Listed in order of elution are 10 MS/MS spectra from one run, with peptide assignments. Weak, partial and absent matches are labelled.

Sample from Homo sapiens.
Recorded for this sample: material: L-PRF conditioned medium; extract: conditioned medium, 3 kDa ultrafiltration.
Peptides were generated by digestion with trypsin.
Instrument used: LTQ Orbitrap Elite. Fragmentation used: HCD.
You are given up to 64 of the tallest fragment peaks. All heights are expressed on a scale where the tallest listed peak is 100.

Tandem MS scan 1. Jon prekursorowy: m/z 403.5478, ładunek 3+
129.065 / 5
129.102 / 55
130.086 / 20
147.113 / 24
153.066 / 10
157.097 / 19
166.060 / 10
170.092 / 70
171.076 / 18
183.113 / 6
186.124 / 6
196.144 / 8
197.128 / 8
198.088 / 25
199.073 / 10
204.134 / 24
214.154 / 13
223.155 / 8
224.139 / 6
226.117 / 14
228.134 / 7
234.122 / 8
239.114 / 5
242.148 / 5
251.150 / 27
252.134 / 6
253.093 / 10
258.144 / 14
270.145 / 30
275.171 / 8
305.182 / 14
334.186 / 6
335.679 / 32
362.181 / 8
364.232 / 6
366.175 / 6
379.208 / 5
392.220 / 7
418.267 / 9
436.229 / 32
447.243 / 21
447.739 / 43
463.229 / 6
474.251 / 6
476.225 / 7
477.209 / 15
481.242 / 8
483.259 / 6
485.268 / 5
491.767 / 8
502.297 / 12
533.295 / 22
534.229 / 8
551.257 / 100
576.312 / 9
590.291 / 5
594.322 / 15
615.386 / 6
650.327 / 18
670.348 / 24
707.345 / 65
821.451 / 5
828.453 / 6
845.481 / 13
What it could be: {"DT[Dehydrated]VQIHDITGK": "50%", "D[Dehydrated]TVQIHDITGK": "35%"}
Localization is not certain.
Observed mass: 1207.622 Da
Annotated peaks (top candidate):
147.113	y1
204.134	y2
305.182	y3
418.267	y4
533.295	y5
670.348	y6
335.679	y6++
392.220	y7++
199.073	b2
129.102	y1-H2O
130.086	y1-NH3
186.124	y2-H2O
258.144	y5-H2O++
447.243	y8-H2O++
447.739	y8-NH3++
171.076	a2
270.145	a3
366.175	int(IHD)
379.208	int(QIH)

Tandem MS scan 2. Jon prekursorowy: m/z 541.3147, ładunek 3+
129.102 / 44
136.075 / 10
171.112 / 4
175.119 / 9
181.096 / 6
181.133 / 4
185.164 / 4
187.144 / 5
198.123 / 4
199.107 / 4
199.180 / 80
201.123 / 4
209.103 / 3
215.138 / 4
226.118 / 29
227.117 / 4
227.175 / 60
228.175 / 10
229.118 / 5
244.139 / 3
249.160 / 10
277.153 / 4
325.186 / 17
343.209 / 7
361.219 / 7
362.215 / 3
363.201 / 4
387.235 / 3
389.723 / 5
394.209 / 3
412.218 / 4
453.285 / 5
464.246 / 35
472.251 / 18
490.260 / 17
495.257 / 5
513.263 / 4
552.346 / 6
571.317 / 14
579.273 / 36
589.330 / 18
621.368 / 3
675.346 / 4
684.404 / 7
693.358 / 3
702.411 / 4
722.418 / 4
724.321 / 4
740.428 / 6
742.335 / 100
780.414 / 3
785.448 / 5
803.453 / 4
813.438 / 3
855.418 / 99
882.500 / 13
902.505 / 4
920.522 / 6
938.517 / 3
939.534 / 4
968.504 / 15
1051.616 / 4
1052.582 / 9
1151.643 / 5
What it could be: none found
Observed mass: 1620.922 Da

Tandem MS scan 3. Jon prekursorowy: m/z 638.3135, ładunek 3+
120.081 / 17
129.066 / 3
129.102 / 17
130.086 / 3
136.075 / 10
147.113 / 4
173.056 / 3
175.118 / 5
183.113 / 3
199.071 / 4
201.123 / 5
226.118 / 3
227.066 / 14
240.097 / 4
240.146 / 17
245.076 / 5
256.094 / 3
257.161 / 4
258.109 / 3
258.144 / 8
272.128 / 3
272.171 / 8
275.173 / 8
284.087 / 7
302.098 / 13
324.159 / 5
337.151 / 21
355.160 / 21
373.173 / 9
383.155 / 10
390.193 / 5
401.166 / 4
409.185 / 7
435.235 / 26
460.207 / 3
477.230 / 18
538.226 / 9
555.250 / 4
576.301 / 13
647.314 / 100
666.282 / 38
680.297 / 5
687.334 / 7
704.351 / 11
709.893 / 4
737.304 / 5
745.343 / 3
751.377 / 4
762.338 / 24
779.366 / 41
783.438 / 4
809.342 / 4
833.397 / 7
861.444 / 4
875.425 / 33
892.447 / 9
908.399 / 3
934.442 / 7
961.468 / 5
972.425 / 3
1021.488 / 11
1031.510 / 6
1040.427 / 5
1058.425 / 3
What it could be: {"[Carbamyl]-EVHEQLLSTEQVSDQK": "90%"}
Elemental formula: C79H129N23O32
Observed mass: 1911.919 Da
Annotated peaks:
147.113	y1
275.173	y2
390.193	y3
477.230	y4
576.301	y5
704.351	y6
833.397	y7
934.442	y8
1021.488	y9
173.056	b1
272.128	b2
409.185	b3
538.226	b4
666.282	b5
779.366	b6
892.447	b7
129.102	y1-H2O
130.086	y1-NH3
257.161	y2-H2O
258.144	y2-NH3
373.173	y3-NH3
460.207	y4-NH3
687.334	y6-NH3
762.338	b6-NH3
875.425	b7-NH3
961.468	b8-H2O
751.377	a6
183.113	int(LS-H2O)
201.123	int(LS)
240.097	int(EQ-H2O)
258.109	int(EQ)

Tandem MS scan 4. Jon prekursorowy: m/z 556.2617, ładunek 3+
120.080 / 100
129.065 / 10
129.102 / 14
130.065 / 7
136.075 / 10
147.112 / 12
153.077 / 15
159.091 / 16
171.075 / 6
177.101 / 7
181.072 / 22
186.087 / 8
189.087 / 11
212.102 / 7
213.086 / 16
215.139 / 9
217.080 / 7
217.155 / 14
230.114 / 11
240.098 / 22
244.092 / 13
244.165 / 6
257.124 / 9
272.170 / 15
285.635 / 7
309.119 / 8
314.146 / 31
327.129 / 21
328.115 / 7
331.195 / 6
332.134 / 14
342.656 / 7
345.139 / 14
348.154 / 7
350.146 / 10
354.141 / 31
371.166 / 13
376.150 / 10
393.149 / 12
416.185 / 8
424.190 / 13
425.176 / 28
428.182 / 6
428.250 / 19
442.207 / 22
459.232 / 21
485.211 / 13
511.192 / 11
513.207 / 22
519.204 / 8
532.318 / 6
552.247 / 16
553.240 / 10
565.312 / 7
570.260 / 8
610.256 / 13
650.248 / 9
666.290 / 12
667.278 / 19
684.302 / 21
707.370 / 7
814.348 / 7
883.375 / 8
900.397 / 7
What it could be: {"QQNAQGGFSSTQDTVV": "90%"}
Elemental formula: C68H107N21O28
Observed mass: 1665.763 Da
Termini: one end was not made by the enzyme
Annotated peaks:
217.155	y2
257.124	b2
371.166	b3
442.207	b4
570.260	b5
684.302	b7
240.098	b2-NH3
354.141	b3-NH3
424.190	b4-H2O
425.176	b4-NH3
552.247	b5-H2O
553.240	b5-NH3
610.256	b6-NH3
666.290	b7-H2O
667.278	b7-NH3
814.348	b8-NH3
900.397	b9-H2O
171.075	int(ST-H2O)
186.087	int(NA)
189.087	int(ST)
212.102	int(TQ-H2O)
217.080	int(DT)
230.114	int(TQ)
244.092	int(QD)
314.146	int(QNA)
327.129	int(TQD-H2O)
345.139	int(TQD)
120.080	immonium F

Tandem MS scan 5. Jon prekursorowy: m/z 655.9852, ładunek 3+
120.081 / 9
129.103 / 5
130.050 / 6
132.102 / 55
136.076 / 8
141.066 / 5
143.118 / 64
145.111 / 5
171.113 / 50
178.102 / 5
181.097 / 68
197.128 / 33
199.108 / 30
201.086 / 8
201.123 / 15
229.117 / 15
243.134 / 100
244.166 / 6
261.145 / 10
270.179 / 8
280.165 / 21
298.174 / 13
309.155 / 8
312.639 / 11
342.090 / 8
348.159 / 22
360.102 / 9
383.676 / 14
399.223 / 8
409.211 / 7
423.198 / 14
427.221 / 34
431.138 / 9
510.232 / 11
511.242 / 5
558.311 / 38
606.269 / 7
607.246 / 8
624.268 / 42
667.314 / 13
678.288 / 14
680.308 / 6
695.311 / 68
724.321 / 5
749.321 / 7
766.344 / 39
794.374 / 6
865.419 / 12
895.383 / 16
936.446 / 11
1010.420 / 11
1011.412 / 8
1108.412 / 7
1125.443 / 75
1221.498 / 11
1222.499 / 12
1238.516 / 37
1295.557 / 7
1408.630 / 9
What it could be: {"AVPPNNSNAAEDDLPTVEL": "90%"}
Elemental formula: C83H132N22O33
Observed mass: 1964.934 Da
Termini: one end was not made by the enzyme
Annotated peaks:
132.102	y1
261.145	y2
558.311	y5
171.113	b2
794.374	b8
865.419	b9
936.446	b10
1295.557	b13
1408.630	b14
243.134	y2-H2O
143.118	a2
280.165	int(PTV-H2O)
298.174	int(PTV)
309.155	int(PPN)
342.090	int(EDD-H2O)
360.102	int(EDD)
423.198	int(PPNN)
427.221	int(DLPT)
431.138	int(AEDD)
510.232	int(PPNNS)
624.268	int(PPNNSN)

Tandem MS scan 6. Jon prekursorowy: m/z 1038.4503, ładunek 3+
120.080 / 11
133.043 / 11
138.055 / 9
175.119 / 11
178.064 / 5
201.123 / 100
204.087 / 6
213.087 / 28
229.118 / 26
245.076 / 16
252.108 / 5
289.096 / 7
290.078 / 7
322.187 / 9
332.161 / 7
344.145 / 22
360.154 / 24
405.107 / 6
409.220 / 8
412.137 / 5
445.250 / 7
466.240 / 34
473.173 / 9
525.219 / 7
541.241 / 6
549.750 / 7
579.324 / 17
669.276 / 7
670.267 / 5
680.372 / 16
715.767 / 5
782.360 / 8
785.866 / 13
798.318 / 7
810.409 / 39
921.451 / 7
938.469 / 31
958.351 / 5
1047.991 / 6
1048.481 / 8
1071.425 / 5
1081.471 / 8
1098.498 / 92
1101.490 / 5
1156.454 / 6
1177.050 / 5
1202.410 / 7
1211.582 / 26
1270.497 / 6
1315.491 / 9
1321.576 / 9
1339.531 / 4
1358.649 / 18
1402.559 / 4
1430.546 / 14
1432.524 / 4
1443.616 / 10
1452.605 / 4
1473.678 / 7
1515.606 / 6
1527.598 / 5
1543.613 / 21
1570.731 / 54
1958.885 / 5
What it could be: not identified
Observed mass: 3112.329 Da

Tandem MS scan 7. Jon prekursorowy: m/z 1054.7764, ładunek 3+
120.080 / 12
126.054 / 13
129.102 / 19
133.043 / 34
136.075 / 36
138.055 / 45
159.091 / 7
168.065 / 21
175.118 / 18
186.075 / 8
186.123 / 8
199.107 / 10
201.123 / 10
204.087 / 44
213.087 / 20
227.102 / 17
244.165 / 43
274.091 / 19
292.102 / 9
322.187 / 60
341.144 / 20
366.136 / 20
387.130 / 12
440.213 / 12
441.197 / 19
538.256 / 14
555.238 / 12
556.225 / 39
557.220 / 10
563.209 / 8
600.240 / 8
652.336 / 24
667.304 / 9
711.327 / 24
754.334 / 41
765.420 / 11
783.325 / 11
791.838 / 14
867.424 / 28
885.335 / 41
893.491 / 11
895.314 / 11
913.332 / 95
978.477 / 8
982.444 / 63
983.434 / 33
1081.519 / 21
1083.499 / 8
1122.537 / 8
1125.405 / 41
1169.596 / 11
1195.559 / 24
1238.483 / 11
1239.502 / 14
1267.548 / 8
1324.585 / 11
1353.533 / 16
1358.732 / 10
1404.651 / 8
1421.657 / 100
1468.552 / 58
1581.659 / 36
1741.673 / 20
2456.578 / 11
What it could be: {"D[Dehydrated]DFDHDSVPDIDDIC[Carbamidomethyl]PENVDISETDFR": "15%", "DDFDHD[Dehydrated]SVPDIDDIC[Carbamidomethyl]PENVDISETDFR": "15%", "DD[Dehydrated]FDHDSVPDIDDIC[Carbamidomethyl]PENVDISETDFR": "15%", "DDFD[Dehydrated]HDSVPDIDDIC[Carbamidomethyl]PENVDISETDFR": "15%"}
Localization is not certain.
Observed mass: 3161.307 Da
Annotated peaks (top candidate):
175.118	y1
322.187	y2
538.256	y4
667.304	y5
754.334	y6
867.424	y7
982.444	y8
1081.519	y9
1195.559	y10
1324.585	y11
1421.657	y12
711.327	y12++
913.332	b8
1125.405	b10
563.209	b10++
1238.483	b11
1353.533	b12
1468.552	b13
1581.659	b14
1741.673	b15
1404.651	y12-NH3
1267.548	y22-NH3++
895.314	b8-H2O
1239.502	b22-H2O++
885.335	a8
199.107	int(PE-CO)
201.123	int(IS)
213.087	int(PD)
227.102	int(PE)
341.144	int(PEN)
387.130	int(C[Carbamidomethyl]PE)
440.213	int(PENV)
441.197	int(PDID)
555.238	int(PENVD)
556.225	int(PDIDD)
120.080	immonium F
133.043	immonium C(cam)

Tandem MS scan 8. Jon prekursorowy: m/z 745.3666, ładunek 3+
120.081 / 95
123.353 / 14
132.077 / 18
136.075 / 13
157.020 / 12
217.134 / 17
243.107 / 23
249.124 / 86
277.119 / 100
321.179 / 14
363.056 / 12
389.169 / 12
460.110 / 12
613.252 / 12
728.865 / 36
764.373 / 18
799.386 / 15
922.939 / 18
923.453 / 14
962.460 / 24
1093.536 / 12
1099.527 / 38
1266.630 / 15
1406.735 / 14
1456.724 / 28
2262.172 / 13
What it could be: {"FEITSEAPFLHYLSMFSSK": "90%"}
Elemental formula: C105H152N22O30S
Observed mass: 2233.078 Da
Termini: one end was not made by the enzyme
Annotated peaks:
321.179	y3
799.386	y7
962.460	y8
1099.527	y9
1456.724	y12
728.865	y12++
764.373	y13++
922.939	y16++
277.119	b2
249.124	a2
120.081	immonium F
136.075	immonium Y

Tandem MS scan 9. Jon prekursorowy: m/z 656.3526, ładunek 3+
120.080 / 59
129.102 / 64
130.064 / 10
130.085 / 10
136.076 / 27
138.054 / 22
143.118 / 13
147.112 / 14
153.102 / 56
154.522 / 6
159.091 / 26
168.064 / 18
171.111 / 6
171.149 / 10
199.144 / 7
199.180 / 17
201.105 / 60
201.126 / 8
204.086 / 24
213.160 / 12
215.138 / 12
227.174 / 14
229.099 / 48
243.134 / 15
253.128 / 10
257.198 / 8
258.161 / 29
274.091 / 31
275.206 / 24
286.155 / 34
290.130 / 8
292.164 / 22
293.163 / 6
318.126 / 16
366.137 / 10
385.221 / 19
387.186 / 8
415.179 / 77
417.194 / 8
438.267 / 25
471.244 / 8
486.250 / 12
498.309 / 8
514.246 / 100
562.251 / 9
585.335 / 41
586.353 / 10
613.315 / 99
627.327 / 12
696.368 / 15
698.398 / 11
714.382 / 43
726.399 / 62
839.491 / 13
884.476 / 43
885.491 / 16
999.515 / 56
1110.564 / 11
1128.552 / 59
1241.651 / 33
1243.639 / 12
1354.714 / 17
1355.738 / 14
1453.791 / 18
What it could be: {"PMWVVLLEDGIEFYKK": "99%"}
Elemental formula: C95H143N19O24S
Observed mass: 1966.036 Da
Annotated peaks:
147.112	y1
275.206	y2
438.267	y3
585.335	y4
714.382	y5
884.476	y7
999.515	y8
1128.552	y9
1241.651	y10
1354.714	y11
1453.791	y12
229.099	b2
415.179	b3
514.246	b4
613.315	b5
726.399	b6
839.491	b7
129.102	y1-H2O
130.085	y1-NH3
257.198	y2-H2O
696.368	y5-H2O
201.105	a2
387.186	a3
486.250	a4
143.118	int(GI-CO)
171.111	int(GI)
171.149	int(VV-CO)
199.144	int(VV)
199.180	int(LL-CO)
213.160	int(VL)
215.138	int(LE-CO)
227.174	int(LL)
243.134	int(LE)
258.161	int(WV-CO)
286.155	int(WV)
290.130	int(MW-CO)
292.164	int(YK)
318.126	int(MW)
385.221	int(WVV)
417.194	int(MWV)
471.244	int(LLED)
498.309	int(WVVL)
120.080	immonium F
136.076	immonium Y
159.091	immonium W

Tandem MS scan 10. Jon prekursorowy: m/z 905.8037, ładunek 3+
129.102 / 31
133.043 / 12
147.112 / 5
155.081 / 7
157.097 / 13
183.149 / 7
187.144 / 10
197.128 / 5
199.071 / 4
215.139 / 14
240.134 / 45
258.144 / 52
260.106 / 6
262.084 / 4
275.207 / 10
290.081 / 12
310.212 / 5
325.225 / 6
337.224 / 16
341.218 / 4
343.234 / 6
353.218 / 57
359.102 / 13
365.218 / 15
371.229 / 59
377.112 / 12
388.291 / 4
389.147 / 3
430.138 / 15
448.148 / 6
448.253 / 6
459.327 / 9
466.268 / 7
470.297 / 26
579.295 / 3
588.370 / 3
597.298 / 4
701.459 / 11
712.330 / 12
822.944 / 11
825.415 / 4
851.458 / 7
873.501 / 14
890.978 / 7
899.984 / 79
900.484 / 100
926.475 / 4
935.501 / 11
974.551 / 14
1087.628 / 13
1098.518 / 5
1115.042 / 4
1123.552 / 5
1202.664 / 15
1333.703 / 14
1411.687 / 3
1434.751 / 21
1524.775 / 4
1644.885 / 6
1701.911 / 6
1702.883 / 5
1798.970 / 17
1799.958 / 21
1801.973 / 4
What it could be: {"[Carbamyl]-LTLVC[Carbamidomethyl]ESAPGPITMDLTGDLEALKK": "90%"}
Elemental formula: C117H199N29O40S2
Observed mass: 2714.389 Da
Annotated peaks:
147.112	y1
275.207	y2
388.291	y3
459.327	y4
588.370	y5
701.459	y6
873.501	y8
974.551	y9
1087.628	y10
1202.664	y11
1333.703	y12
1434.751	y13
1644.885	y15
822.944	y15++
1701.911	y16
851.458	y16++
1798.970	y17
899.984	y17++
935.501	y18++
1123.552	y21++
157.097	b1
258.144	b2
371.229	b3
470.297	b4
890.978	y17-H2O++
1115.042	y21-NH3++
240.134	b2-H2O
353.218	b3-H2O
129.102	a1
343.234	a3
155.081	int(PG)
187.144	int(TL-CO)
197.128	int(TL-H2O)
215.139	int(TL)
260.106	int(VC[Carbamidomethyl])
262.084	int(C[Carbamidomethyl]E-CO)
290.081	int(C[Carbamidomethyl]E)
359.102	int(C[Carbamidomethyl]ES-H2O)
365.218	int(PGPI)
377.112	int(C[Carbamidomethyl]ES)
389.147	int(VC[Carbamidomethyl]E)
448.148	int(C[Carbamidomethyl]ESA)
466.268	int(PGPIT)
133.043	immonium C(cam)
900.484	y17++ isotope
1799.958	y17 isotope